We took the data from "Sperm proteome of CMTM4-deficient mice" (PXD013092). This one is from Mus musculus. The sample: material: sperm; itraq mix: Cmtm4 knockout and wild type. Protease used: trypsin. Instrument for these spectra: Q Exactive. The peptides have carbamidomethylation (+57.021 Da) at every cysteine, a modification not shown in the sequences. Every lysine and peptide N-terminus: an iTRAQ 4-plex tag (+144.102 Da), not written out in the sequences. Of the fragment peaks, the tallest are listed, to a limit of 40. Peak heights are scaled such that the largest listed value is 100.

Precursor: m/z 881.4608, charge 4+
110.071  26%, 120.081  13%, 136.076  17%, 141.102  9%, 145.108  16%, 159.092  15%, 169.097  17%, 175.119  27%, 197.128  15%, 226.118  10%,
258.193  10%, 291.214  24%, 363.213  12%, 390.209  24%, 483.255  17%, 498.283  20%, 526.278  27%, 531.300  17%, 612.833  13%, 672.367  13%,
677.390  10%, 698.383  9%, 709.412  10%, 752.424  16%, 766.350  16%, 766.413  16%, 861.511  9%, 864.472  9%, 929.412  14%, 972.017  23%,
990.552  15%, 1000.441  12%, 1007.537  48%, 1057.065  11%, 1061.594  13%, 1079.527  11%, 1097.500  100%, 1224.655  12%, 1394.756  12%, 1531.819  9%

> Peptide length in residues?
The peptide is 29 residues long.

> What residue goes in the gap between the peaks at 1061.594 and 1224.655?
Between the peaks lies a gap of 163.061, matching tyrosine (Y), for which the residue mass is 163.063.

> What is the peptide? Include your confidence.
MKEIAEAYLGHPVTNAVITVPAYFNDSQR - very strong, 99%

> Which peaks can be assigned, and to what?
imm H: 110.07
imm F: 120.08
imm Y: 136.08
PA-CO internal: 141.10
cleaved tag: 145.11
PA internal: 169.10
y1: 175.12
PV internal: 197.13
y3: 390.21
PVTNA internal: 483.26
b7^2+: 531.30
b8^2+: 612.83
b3: 677.39
y6: 766.35
b11^2+: 766.41
b5: 861.51
b13^2+: 864.47
y7: 929.41
b15^2+: 972.02
b6: 990.55
y8: 1000.44
b16^2+: 1007.54
b17^2+: 1057.07
b7: 1061.59
y9: 1097.50
b8: 1224.66
b10: 1394.76
b11: 1531.82

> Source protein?
Heat shock 70 kDa protein 1A (Hspa1a, Q61696), residues 127 to 155 (not unique: other genes encoding it, 2).

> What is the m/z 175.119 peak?
The ion y1 accounts for m/z 175.119: the last residue (R), charge 1+.

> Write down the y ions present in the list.
y1, y3, y6, y7, y8 and y9.